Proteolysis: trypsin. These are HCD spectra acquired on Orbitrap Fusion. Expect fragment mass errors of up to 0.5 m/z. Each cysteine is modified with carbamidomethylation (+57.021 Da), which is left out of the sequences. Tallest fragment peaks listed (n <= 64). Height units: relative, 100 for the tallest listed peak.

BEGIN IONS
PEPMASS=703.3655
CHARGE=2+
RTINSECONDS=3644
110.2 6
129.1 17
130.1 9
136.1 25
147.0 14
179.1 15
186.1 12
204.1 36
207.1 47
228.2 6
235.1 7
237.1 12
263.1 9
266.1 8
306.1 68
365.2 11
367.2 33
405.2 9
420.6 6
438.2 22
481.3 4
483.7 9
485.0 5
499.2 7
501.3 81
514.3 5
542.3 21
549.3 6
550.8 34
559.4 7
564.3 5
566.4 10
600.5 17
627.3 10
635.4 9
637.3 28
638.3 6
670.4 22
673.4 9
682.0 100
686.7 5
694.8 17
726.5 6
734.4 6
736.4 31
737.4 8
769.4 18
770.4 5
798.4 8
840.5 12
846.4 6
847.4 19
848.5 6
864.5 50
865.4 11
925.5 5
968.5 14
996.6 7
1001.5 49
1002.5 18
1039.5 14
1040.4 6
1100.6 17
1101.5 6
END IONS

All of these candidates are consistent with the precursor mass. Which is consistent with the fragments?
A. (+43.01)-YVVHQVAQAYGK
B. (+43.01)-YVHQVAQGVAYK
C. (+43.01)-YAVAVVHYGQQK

Option A: (+43.01)-YVVHQVAQAYGK. b and y ion matches: 24 for A, 8 for B and 5 for C.

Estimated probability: 90%
Interpreted peaks:
y1-H2O+ 129.1
Imm-Y 136.1
y1+ 147.0
a1+ 179.1
y2-H2O+ 186.1
y2+ 204.1
b1+ 207.1
b2+ 306.1
y3+ 367.2
b3+ 405.2
y4+ 438.2
y9++ 501.3
a4+ 514.3
b4+ 542.3
y5-NH3+ 549.3
y10++ 550.8
y5+ 566.4
y11++ 600.5
y6+ 637.3
y6+ iso1 638.3
b5+ 670.4
y7+ 736.4
y7+ iso1 737.4
b6+ 769.4
b6+ iso1 770.4
b7+ 840.5
y8-H2O+ 846.4
y8-NH3+ 847.4
y8-NH3+ iso1 848.5
y8+ 864.5
y8+ iso1 865.4
b8+ 968.5
y9+ 1001.5
y9+ iso1 1002.5
b9+ 1039.5
b9+ iso1 1040.4
y10+ 1100.6
y10+ iso1 1101.5